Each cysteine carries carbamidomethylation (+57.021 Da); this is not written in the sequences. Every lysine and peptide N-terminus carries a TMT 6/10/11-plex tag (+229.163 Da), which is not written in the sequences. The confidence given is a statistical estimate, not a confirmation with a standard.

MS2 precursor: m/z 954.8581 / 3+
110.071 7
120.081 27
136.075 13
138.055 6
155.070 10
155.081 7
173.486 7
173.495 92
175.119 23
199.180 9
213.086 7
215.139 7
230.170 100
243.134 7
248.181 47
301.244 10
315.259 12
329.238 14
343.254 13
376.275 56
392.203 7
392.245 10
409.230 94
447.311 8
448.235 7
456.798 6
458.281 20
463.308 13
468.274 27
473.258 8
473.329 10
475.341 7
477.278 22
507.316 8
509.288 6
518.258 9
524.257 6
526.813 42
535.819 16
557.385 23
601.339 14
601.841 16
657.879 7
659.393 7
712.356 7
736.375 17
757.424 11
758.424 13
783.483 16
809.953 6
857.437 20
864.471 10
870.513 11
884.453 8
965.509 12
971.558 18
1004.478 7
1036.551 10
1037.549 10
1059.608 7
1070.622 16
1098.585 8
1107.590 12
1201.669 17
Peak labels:
y1	175.119
y3	409.230
y4	524.257
y8	864.471
y9	965.509
y10	1036.551
y11	1107.590
b1	343.254
b3	557.385
b5	783.483
b6	870.513
b7	971.558
b8	1070.622
b9	1201.669
y3-NH3	392.203
a1	315.259
Imm-H	110.071
whole tag	230.170
y10 isotope	1037.549
Leading candidate: LITPESTVMLLEAQAATGGIIDPHR
ID confidence: very strong, 99%
Formula: C123[13C]4H213N32[15N]O39S | Share of listed intensity explained: 38% | Bonds covered: 14 of 24

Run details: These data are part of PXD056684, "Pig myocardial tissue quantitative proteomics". Sample origin: Sus scrofa domesticus. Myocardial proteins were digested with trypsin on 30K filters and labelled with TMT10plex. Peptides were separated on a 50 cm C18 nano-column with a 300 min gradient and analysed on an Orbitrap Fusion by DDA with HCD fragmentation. Sample conditions: strain: Large White; material: myocardial tissue. The protease used was trypsin. Peptides were fragmented with HCD and the spectra were recorded on Orbitrap Fusion.